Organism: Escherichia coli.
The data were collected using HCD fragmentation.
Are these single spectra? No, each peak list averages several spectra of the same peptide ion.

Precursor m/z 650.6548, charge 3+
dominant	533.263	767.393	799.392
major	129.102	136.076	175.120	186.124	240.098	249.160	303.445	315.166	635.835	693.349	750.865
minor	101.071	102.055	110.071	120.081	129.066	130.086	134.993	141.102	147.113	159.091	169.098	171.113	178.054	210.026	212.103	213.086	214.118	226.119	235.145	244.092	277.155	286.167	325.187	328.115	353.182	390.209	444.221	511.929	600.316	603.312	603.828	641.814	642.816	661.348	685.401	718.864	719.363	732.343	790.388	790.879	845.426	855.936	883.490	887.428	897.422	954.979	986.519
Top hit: Q[-17.0265]QLPDDATLRHQIM[+15.9949]ER
Probability: 0.90
Formula: C81H132N26O28S | Backbone bonds with an ion: 7 of 15 | Order not shown by the fragments: Q1-Q2, T8-E15
Ion assignments: Imm-Q = 101.071 | Imm-E = 102.055 | Imm-H = 110.071 | y(1) = 175.120 | a(2) = 212.103 | b(2) = 240.098 | a(3) = 325.187 | int(PDD) = 328.115 | b(3) = 353.182 | y(13)^3 = 533.263 | y(9)^2 = 600.316 | y(10)^2 = 635.835 | y(11)-CH4SO^2 = 661.348 | y(11)^2 = 693.349 | y(12)-CH4SO^2 = 718.864 | y(12)-CH4SO^2+i = 719.363 | y(12)^2 = 750.865 | y(13)-CH4SO^2 = 767.393 | y(13)-H2O^2 = 790.388 | y(13)-NH3^2 = 790.879 | y(13)^2 = 799.392 | y(14)^2 = 855.936